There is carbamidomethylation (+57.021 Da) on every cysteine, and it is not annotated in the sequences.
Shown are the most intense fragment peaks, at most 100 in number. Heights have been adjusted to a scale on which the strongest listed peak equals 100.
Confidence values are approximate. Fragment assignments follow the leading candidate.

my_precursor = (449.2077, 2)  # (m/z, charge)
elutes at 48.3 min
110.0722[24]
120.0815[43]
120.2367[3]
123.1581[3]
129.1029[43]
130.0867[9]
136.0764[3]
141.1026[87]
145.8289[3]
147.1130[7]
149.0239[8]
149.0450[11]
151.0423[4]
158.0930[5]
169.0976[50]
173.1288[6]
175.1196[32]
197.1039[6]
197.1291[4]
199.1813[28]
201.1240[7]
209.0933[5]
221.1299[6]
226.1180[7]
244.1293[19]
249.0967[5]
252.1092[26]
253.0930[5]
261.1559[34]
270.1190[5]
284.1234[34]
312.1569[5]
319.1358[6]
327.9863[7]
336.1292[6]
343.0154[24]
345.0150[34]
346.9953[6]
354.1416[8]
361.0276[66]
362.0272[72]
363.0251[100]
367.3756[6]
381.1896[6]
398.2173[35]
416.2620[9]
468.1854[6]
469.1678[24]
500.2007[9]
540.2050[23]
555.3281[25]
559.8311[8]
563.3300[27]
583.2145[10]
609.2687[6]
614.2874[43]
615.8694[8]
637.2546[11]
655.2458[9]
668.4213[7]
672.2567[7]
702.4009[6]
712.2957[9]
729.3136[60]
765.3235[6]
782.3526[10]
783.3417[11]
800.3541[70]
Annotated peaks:
- 147.1130: y1 +K
- 261.1559: y2 +N
- 398.2173: y3 +H
- 614.2874: y5 +SE
- 729.3136: y6 +D
- 800.3541: y7 +A
- 169.0976: b2 +PA
- 284.1234: b3 +D
- 500.2007: b5 +SE
- 637.2546: b6 +H
- 319.1358: b6++
- 129.1029: y1-H2O
- 130.0867: y1-NH3
- 244.1293: y2-NH3
- 381.1896: y3-NH3
- 712.2957: y6-NH3
- 782.3526: y7-H2O
- 783.3417: y7-NH3
- 141.1026: a2
- 252.1092: internal HN
- 336.1292: internal SEH-H2O
- 354.1416: internal SEH
- 468.1854: internal SEHN
- 469.1678: internal DSEH
- 110.0722: Imm-H
Best candidate: PADSEHNK [0.99]
Modifications: none
Elemental formula: C36H56N12O15
Calculated monoisotopic mass: 896.3988 Da
Precursor error: +2.3 ppm
Intensity explained: 49%
Backbone bonds with an ion: 6 of 7
Neutral mass: 896.401 Da
Residues whose order the peaks leave open: S4-E5

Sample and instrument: Organism of origin: Homo sapiens. Fragmentation mode: HCD.